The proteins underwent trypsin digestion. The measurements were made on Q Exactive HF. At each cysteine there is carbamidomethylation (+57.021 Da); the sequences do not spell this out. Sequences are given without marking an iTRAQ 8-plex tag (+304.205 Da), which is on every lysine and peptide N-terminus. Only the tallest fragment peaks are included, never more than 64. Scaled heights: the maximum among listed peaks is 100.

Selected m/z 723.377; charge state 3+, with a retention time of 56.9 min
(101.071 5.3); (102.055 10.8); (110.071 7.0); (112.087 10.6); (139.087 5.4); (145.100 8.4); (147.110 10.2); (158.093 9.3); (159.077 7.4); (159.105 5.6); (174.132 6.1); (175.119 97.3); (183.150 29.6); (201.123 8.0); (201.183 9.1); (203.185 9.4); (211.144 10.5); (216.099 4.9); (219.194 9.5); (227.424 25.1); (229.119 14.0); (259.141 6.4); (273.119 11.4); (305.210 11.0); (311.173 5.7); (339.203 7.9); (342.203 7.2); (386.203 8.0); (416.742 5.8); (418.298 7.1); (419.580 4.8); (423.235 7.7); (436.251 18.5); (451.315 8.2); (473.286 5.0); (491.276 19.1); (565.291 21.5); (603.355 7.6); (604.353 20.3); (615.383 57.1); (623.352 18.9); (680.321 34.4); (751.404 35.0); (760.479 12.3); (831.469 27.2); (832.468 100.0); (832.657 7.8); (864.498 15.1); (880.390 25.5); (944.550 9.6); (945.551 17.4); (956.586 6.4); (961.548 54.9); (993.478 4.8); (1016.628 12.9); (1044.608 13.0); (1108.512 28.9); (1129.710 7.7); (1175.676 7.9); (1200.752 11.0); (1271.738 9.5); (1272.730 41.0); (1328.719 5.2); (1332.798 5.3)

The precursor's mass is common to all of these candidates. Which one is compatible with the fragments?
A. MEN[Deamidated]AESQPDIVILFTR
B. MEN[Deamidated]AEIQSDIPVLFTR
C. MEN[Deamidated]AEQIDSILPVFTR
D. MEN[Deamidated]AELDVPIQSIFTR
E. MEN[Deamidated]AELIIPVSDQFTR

D, that is, MEN[Deamidated]AELDVPIQSIFTR.

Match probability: 99%
Peak identities: y1 +R at 175.119 | y3 +FT at 423.235 | y5 +SI at 623.352 | y6 +Q at 751.404 | y7 +I at 864.498 | y8 +P at 961.548 | b1 +M at 436.251 | b2 +E at 565.291 | b3 +N[Deamidated] at 680.321 | b5 +AE at 880.390 | b6 +L at 993.478 | b7 +D at 1108.512 | y1-NH3 at 158.093 | y2-NH3 at 259.141 | int PIQ at 339.203 | imm. Q at 101.071 | imm. E at 102.055 | imm. R-NH3 at 112.087 | tag ion at 305.210